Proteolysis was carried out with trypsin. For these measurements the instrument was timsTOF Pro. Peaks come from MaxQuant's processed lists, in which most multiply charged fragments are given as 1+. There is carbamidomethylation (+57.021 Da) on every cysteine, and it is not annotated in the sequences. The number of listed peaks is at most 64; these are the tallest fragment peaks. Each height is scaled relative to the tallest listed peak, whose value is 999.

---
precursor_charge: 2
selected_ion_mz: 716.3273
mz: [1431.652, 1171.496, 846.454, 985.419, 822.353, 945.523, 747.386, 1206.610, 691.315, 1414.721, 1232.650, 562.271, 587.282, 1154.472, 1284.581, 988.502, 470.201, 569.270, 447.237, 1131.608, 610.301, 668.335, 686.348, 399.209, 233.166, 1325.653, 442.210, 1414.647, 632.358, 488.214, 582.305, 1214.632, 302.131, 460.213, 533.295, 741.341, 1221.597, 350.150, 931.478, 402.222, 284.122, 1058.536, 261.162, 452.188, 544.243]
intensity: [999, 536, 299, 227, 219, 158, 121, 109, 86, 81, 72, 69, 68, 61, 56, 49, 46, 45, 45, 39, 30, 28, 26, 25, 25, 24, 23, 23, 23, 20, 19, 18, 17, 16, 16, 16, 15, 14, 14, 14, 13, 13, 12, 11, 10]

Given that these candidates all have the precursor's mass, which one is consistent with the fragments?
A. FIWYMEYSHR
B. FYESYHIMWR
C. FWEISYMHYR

Answer: A
b and y ions matched to peaks: 11 for A, 1 for B and 1 for C.

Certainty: 99%
Fragment annotation: a(2) = 233.166, b(2) = 261.162, y(3) = 399.209, b(3) = 447.237, y(4) = 562.271, a(4) = 582.305, b(4) = 610.301, y(5) = 691.315, b(5) = 741.341, y(6) = 822.353, y(7) = 985.419, y(8)-NH3 = 1154.472, y(8) = 1171.496, y(9) = 1284.581, precursor = 1431.652